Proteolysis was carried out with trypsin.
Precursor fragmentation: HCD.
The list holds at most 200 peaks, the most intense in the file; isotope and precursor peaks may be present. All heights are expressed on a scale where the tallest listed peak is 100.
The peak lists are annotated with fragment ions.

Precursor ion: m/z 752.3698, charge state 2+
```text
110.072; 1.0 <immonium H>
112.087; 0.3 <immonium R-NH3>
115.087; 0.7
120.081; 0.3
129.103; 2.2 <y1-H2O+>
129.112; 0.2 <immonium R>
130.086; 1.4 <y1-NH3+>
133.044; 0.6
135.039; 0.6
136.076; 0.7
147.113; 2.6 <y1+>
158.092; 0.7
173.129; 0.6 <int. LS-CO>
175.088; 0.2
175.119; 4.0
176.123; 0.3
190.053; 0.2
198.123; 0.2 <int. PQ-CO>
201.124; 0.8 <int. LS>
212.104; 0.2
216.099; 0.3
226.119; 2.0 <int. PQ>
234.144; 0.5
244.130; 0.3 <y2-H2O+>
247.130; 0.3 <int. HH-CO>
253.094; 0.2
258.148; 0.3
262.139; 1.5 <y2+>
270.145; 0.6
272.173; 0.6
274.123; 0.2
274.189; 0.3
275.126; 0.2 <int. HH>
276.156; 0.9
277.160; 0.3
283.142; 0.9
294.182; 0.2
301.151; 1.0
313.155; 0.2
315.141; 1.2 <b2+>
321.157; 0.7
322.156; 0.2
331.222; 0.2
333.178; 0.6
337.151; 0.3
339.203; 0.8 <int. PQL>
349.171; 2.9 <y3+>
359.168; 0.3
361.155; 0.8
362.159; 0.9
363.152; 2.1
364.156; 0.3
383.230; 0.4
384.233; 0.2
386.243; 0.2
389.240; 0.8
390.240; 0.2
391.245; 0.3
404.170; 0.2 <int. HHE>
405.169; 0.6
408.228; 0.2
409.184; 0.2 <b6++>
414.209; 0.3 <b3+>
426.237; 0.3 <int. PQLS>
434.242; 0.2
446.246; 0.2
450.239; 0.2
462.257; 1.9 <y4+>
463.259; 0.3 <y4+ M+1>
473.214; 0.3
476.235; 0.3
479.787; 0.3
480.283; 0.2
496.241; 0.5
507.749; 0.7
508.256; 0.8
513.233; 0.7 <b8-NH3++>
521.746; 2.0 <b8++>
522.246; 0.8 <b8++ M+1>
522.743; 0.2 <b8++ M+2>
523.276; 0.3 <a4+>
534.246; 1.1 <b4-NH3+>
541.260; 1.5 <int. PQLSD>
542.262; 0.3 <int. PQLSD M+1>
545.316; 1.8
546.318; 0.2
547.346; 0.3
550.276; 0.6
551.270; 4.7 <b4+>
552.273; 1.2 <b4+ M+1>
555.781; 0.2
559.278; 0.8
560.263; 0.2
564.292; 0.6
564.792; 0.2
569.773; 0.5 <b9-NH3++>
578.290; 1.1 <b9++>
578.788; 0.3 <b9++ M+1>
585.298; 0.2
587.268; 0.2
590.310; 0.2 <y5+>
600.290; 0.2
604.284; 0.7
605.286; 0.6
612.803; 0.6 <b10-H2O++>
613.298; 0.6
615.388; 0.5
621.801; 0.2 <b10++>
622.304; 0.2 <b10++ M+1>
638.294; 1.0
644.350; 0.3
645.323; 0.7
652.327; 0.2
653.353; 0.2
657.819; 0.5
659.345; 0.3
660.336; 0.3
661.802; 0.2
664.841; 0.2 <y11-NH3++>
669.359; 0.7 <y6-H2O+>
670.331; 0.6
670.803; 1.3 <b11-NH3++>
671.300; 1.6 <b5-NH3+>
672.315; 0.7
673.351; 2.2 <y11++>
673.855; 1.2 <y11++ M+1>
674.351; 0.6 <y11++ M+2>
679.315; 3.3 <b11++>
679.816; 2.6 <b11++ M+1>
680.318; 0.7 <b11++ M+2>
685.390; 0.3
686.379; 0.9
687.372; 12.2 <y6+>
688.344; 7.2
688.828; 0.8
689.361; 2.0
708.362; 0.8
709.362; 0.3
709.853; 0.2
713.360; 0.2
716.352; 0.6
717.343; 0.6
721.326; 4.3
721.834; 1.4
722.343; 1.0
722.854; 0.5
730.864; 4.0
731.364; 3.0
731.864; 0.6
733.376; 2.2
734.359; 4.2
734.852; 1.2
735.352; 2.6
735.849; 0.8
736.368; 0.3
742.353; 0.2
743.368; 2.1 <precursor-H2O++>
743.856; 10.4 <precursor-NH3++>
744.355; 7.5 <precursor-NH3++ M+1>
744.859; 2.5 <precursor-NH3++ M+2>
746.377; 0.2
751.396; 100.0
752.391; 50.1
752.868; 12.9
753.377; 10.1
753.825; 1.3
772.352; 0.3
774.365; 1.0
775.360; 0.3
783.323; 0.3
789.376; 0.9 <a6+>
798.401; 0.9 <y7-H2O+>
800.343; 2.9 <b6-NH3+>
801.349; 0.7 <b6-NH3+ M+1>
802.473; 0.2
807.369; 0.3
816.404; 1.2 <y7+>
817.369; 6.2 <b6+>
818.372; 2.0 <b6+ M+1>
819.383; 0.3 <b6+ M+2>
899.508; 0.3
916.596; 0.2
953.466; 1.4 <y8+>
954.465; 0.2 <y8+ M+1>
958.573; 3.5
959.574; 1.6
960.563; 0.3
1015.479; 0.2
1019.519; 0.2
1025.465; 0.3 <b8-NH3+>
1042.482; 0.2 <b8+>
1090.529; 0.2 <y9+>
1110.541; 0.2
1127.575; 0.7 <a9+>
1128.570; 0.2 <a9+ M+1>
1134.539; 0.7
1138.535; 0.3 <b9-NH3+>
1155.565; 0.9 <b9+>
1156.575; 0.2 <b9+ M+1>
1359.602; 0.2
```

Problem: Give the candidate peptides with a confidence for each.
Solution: [Carbamyl]-DRVHHEPQLSDK (confidence 0.99)

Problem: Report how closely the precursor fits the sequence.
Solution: Expected m/z 752.3686; deviation +1.6 ppm.